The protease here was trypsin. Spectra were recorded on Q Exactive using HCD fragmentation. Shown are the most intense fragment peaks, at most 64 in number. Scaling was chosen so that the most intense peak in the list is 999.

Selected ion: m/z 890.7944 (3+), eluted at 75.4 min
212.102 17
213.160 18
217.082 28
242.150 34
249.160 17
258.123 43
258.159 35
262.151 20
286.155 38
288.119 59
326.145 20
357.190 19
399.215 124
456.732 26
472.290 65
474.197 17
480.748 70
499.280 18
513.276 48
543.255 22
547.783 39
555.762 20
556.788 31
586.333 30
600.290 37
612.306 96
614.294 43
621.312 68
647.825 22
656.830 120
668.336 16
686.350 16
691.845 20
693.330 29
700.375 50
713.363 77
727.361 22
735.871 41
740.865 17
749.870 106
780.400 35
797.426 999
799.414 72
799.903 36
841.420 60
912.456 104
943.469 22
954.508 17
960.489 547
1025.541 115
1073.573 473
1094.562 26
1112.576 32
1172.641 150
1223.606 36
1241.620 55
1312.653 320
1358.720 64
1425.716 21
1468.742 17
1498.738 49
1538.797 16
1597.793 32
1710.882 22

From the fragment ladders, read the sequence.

Precursor (3+) at m/z 890.7944: neutral mass 2669.361 Da.

y series | from C-terminus | start H2O + H+ (19.018):
y2 262.151: +243.133 = a mass that would fit D + K, or R + S
y4 472.290: +210.139 = a mass that would fit L/I + P
y5 586.333: +114.043 = N
y6 700.375: +114.042 = N
y7 797.426: +97.051 = P
y8 960.489: +163.063 = Y
y9 1073.573: +113.084 = L/I
y10 1172.641: +99.068 = V
y11 1358.720: +186.079 = W
Intact peptide (MH+) less the final y ion: 1311.65 = a gap that this step does not resolve

b series | from N-terminus | start H+ (1.007):
b? 543.255: +542.248 = a gap that this step does not resolve
b? 614.294: +71.039 = A
b? 713.363: +99.069 = V
b? 841.420: +128.057 = Q
b? 912.456: +71.036 = A
b? 1025.541: +113.085 = L/I
b? 1112.576: +87.035 = S
b? 1241.620: +129.044 = E
b? 1312.653: +71.033 = A
b? 1498.738: +186.085 = W
b? 1597.793: +99.055 = V
b? 1710.882: +113.089 = L/I

What the steps support is {542.248}AVQALSEAWVLYPNN{210.139}{243.133}; they leave the rest open. Each L may be isoleucine.

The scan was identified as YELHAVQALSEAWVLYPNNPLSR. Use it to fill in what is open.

- YELH: calculated 542.249, observed 542.248
- PL: calculated 210.137, observed 210.139
- SR: calculated 243.133, observed 243.133
Peptide mass: 2669.360 Da (calculated).

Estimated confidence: 99%
Interpreted peaks:
797.426 → y7
960.489 → y8
1073.573 → y9
1312.653 → b12
1172.641 → y10
399.215 → y7²⁺
656.830 → b12²⁺
1025.541 → b9
749.870 → b13²⁺
912.456 → b8
612.306 → b11-H2O²⁺
713.363 → b6
480.748 → y8²⁺
621.312 → b11²⁺
472.290 → y4
1358.720 → y11
841.420 → b7
288.119 → internal SEA
1241.620 → b11
700.375 → y6
1498.738 → b13
513.276 → b9²⁺
614.294 → b5
258.123 → internal AW
547.783 → b10-H2O²⁺
286.155 → internal WV
1223.606 → b11-H2O
780.400 → y7-NH3
258.159 → internal WV-CO
1597.793 → b14
1112.576 → b10
556.788 → b10²⁺
586.333 → y5
217.082 → internal SE
456.732 → b8²⁺
1094.562 → b10-H2O
647.825 → b12-H2O²⁺
943.469 → y8-NH3
543.255 → b4
1710.882 → b15
326.145 → internal PNN
262.151 → y2
357.190 → internal AWV
213.160 → internal VL
740.865 → b13-H2O²⁺
212.102 → internal PN
474.197 → internal SEAW